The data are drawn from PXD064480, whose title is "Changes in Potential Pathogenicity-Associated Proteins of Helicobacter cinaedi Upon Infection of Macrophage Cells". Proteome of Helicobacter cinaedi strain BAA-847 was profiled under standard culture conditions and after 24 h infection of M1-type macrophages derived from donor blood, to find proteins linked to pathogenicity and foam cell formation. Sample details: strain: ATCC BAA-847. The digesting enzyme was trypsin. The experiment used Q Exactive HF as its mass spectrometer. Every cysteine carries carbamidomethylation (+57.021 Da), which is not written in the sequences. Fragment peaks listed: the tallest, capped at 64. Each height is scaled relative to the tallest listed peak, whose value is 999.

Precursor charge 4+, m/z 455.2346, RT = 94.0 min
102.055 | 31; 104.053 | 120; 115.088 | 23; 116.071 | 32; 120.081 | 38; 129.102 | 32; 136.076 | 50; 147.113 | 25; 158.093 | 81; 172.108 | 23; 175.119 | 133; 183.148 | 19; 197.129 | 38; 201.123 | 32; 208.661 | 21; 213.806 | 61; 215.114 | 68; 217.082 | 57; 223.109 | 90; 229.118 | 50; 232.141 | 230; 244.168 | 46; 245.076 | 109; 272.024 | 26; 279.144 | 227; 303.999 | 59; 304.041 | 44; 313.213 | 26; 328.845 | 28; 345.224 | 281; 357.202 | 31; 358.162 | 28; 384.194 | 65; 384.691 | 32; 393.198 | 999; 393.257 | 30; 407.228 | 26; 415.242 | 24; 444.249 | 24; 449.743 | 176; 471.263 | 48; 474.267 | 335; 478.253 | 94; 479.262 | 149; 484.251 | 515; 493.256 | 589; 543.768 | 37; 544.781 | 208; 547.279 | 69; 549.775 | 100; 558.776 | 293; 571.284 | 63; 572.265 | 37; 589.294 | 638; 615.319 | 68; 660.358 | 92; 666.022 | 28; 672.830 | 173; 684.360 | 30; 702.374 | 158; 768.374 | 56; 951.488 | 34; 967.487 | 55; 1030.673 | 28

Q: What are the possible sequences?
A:
1. RREDIDISMLDELGR - 99%

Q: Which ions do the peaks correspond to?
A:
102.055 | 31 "imm E"; 104.053 | 120 "imm M"; 115.088 | 23 "?"; 116.071 | 32 "?"; 120.081 | 38 "?"; 129.102 | 32 "?"; 136.076 | 50 "?"; 147.113 | 25 "?"; 158.093 | 81 "y1-NH3"; 172.108 | 23 "?"; 175.119 | 133 "y1"; 183.148 | 19 "?"; 197.129 | 38 "?"; 201.123 | 32 "IS internal"; 208.661 | 21 "?"; 213.806 | 61 "?"; 215.114 | 68 "y2-NH3"; 217.082 | 57 "ED-CO internal"; 223.109 | 90 "?"; 229.118 | 50 "DI internal"; 232.141 | 230 "y2"; 244.168 | 46 "?"; 245.076 | 109 "ED internal"; 272.024 | 26 "?"; 279.144 | 227 "b4(2+)"; 303.999 | 59 "?"; 304.041 | 44 "?"; 313.213 | 26 "b2"; 328.845 | 28 "?"; 345.224 | 281 "y3"; 357.202 | 31 "?"; 358.162 | 28 "EDI internal"; 384.194 | 65 "b6-H2O(2+)"; 384.691 | 32 "?"; 393.198 | 999 "b6(2+)"; 393.257 | 30 "?"; 407.228 | 26 "?"; 415.242 | 24 "?"; 444.249 | 24 "?"; 449.743 | 176 "b7(2+)"; 471.263 | 48 "?"; 474.267 | 335 "y4"; 478.253 | 94 "?"; 479.262 | 149 "?"; 484.251 | 515 "b8-H2O(2+)"; 493.256 | 589 "b8(2+)"; 543.768 | 37 "?"; 544.781 | 208 "?"; 547.279 | 69 "?"; 549.775 | 100 "b9-H2O(2+)"; 558.776 | 293 "b9(2+)"; 571.284 | 63 "y5-H2O"; 572.265 | 37 "y5-NH3"; 589.294 | 638 "y5"; 615.319 | 68 "b10(2+)"; 660.358 | 92 "?"; 666.022 | 28 "?"; 672.830 | 173 "b11(2+)"; 684.360 | 30 "?"; 702.374 | 158 "y6"; 768.374 | 56 "?"; 951.488 | 34 "?"; 967.487 | 55 "b8-H2O"; 1030.673 | 28 "?"

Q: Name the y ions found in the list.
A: y1, y2, y3, y4, y5 and y6.

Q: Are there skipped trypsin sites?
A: 2; cleavage was missed after R1 and R2.

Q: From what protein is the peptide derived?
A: HrgA protein (hrgA, A0AAI8MQ74), residues 256 to 270.

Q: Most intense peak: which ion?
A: mz=393.198; ion=b6(2+); description=the first 6 residues (RREDID), charge 2+